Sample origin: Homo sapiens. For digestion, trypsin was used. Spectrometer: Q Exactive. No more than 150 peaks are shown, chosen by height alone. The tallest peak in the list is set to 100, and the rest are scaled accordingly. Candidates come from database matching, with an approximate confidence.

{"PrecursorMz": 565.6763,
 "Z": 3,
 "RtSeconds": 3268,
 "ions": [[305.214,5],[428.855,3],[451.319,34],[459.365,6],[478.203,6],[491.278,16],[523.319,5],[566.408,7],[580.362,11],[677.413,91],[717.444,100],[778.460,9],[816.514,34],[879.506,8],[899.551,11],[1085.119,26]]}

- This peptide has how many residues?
  Peptide length = 10 residues.

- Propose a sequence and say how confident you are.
  #1 [+304.2071]-ADLIVTTPEK[+304.2071]: very strong

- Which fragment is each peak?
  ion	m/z
y1	451.32
y2	580.36
y3	677.41
y4	778.46
y5	879.51
b2	491.28
b4	717.44
b5	816.51
b6-H2O	899.55
whole tag	305.21